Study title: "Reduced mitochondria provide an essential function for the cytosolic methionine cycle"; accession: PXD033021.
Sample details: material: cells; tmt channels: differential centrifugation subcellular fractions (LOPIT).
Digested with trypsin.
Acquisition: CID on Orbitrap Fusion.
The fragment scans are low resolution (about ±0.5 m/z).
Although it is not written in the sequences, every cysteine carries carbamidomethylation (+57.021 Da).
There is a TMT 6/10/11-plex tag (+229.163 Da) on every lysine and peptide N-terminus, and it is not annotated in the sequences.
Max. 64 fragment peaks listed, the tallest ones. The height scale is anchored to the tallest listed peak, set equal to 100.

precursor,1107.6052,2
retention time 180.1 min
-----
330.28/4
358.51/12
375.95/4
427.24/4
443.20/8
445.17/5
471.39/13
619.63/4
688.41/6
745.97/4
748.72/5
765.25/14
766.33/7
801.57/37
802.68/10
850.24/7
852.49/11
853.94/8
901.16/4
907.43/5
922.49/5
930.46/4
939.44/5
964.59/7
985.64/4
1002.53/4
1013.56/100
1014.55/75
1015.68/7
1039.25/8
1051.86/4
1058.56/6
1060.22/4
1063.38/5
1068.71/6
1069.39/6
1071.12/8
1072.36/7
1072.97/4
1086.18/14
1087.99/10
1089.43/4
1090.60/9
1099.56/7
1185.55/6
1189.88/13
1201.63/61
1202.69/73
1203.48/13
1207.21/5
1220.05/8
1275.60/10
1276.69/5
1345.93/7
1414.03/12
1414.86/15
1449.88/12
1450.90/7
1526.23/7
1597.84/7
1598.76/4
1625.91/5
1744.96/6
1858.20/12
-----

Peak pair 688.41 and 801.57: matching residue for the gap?
The interval measures 113.16 and matches leucine or isoleucine (L/I), residue mass 113.08.

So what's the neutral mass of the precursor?
With 1.00728 as the proton mass, (m/z − 1.00728) × 2 = 2213.196 Da.

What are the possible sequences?
- QLFFSSFDPDLVTLLSR (99%)

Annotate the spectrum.
a1 at 330.28, b1 at 358.51, a2 at 443.20, b2 at 471.39, y6 at 688.41, b4 at 765.25, b4 iso1 at 766.33, y7 at 801.57, y7 iso1 at 802.68, b5 at 852.49, b6-NH3 at 922.49, b6 at 939.44, y9 at 1013.56, y9 iso1 at 1014.55, a7 at 1058.56, b7-H2O at 1068.71, b7-NH3 at 1069.39, b8 at 1201.63, y11 at 1275.60, y11 iso1 at 1276.69, y13 at 1449.88, y13 iso1 at 1450.90, a12 at 1597.84, b12 at 1625.91

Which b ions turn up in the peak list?
b1, b2, b4, b5, b6, b8 and b12.

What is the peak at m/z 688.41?
Ion y6 is the peak at m/z 688.41: the last 6 residues (VTLLSR), charge 1+.